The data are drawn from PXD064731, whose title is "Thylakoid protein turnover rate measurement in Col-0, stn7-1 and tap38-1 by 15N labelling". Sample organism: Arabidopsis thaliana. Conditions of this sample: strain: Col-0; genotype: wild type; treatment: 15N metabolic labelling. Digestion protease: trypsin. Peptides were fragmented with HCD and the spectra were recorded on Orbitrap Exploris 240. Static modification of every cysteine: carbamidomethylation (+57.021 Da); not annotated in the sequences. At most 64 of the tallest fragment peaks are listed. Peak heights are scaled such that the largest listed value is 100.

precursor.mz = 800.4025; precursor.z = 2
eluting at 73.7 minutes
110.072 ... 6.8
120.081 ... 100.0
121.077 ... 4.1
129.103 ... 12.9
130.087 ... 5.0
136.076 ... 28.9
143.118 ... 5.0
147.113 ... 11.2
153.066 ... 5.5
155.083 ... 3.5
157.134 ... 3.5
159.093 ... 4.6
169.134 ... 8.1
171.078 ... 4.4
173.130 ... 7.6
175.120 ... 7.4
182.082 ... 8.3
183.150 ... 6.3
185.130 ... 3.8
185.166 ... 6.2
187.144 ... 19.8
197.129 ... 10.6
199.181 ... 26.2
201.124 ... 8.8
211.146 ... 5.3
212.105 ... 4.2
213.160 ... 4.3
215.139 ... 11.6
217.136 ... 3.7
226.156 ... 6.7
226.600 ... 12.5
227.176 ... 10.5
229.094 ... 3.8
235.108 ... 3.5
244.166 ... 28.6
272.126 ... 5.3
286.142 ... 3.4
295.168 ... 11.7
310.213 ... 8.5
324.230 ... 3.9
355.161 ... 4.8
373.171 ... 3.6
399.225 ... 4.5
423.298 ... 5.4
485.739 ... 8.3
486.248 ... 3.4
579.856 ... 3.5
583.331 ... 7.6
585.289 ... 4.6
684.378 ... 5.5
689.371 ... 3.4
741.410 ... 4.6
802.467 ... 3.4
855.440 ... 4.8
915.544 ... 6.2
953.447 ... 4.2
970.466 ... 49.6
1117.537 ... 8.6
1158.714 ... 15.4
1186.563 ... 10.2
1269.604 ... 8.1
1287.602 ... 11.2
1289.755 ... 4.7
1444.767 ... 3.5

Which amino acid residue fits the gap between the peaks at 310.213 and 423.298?
Spacing 113.085 -> leucine or isoleucine (L/I), residue mass 113.084.

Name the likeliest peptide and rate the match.
VPIICTGNDFSTLY - 90%

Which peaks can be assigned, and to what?
Imm-F 120.081, Imm-Y 136.076, a2 169.134, y1 182.082, internal PI-CO 183.150, internal TL-CO 187.144, b2 197.129, internal II-CO 199.181, internal PI 211.146, internal TL 215.139, internal II 227.176, internal FS 235.108, y2 295.168, b3 310.213, internal PII 324.230, b4 423.298, b5 583.331, b6 684.378, b8 855.440, b9-NH3 953.447, b9 970.466, b10 1117.537, b11-H2O 1186.563, b12-H2O 1287.602

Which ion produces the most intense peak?
The signal at m/z 120.081 corresponds to Imm-F, namely the immonium ion of phenylalanine.

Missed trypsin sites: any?
No missed sites.

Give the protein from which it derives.
Ribulose bisphosphate carboxylase/oxygenase activase, chloroplastic (RCA, P10896), residues 278 to 291 (other genes whose proteins hold it: 1).

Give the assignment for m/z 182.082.
That's y1 at m/z 182.082, in other words the last residue (Y), charge 1+.